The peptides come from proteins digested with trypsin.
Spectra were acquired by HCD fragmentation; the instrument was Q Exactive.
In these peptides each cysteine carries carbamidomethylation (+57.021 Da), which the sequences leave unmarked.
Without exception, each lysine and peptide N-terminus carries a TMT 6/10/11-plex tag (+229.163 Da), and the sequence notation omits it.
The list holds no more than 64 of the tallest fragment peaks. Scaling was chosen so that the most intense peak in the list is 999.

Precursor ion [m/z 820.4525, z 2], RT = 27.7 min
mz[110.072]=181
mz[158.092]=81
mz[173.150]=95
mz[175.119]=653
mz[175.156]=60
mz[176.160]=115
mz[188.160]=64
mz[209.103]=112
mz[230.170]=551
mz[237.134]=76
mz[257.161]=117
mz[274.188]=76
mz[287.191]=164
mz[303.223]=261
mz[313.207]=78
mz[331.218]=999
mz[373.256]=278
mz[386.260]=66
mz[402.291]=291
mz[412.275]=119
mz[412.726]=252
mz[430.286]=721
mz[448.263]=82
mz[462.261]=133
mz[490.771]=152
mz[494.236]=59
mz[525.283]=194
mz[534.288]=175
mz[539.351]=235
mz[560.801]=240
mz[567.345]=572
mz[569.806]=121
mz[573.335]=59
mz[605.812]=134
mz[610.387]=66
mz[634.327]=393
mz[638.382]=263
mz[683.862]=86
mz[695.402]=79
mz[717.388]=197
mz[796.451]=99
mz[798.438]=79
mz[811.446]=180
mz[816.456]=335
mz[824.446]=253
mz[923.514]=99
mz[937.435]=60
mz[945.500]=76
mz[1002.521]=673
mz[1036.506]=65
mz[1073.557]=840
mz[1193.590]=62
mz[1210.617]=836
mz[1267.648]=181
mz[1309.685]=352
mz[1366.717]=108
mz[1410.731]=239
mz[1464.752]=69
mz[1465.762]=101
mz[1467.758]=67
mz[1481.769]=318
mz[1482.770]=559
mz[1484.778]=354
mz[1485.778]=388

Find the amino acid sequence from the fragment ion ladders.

Precursor: m/z 820.4525; charge: 2+; neutral mass: 1638.890 Da.

We read the y series from the C-terminus, starting from water plus a proton (19.018):
y1 175.119: +156.101 = R
y2 274.188: +99.069 = V
y3 373.256: +99.068 = V
y5 573.335: +200.079 = a gap that fits A + E (order open)
y7 717.388: +144.053 = a gap that fits G + S (order open)
y8 816.456: +99.068 = V
y9 945.500: +129.044 = E
y10 1002.521: +57.021 = G
y11 1073.557: +71.036 = A
y12 1210.617: +137.060 = H
y13 1309.685: +99.068 = V
Mass difference, last y ion to MH+: 330.21 = T with the terminal +229.16

b series (read from the N-terminus; start 1.007, a proton):
b1 331.218: +330.211 = T with the terminal +229.16
b2 430.286: +99.068 = V
b3 567.345: +137.059 = H
b4 638.382: +71.037 = A
b5 695.402: +57.020 = G
b6 824.446: +129.044 = E
b7 923.514: +99.068 = V
b? 1267.648: +344.134 = an unassigned stretch
b? 1366.717: +99.069 = V
The gap from the last b ion to the whole peptide (MH+, less water) is 255.17, which corresponds to a gap that fits R + V (order open)

Partial sequence: TVHAGEV<144.053><200.079>VVR.

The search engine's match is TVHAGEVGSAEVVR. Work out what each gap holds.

144.053 Da is GS, whose residues add up to 144.053.
200.079 Da is AE, whose residues add up to 200.080.
The peptide's calculated mass is 1638.889 Da.

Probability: 99%
Peak annotations:
m/z 175.12: y1
m/z 274.19: y2
m/z 373.26: y3
m/z 573.34: y5
m/z 717.39: y7
m/z 816.46: y8
m/z 945.50: y9
m/z 1002.52: y10
m/z 1073.56: y11
m/z 1210.62: y12
m/z 605.81: y12²⁺
m/z 1309.69: y13
m/z 331.22: b1
m/z 430.29: b2
m/z 567.35: b3
m/z 638.38: b4
m/z 695.40: b5
m/z 824.45: b6
m/z 923.51: b7
m/z 462.26: b7²⁺
m/z 490.77: b8²⁺
m/z 534.29: b9²⁺
m/z 569.81: b10²⁺
m/z 1267.65: b11
m/z 634.33: b11²⁺
m/z 1366.72: b12
m/z 683.86: b12²⁺
m/z 158.09: y1-NH3
m/z 257.16: y2-NH3
m/z 798.44: y8-H2O
m/z 1193.59: y12-NH3
m/z 412.28: b2-H2O
m/z 525.28: b9-H2O²⁺
m/z 560.80: b10-H2O²⁺
m/z 303.22: a1
m/z 402.29: a2
m/z 539.35: a3
m/z 610.39: a4
m/z 796.45: a6
m/z 811.45: precursor-H2O²⁺
m/z 209.10: int(HA)
m/z 237.13: int(VH)
m/z 110.07: immonium H
m/z 230.17: cleaved tag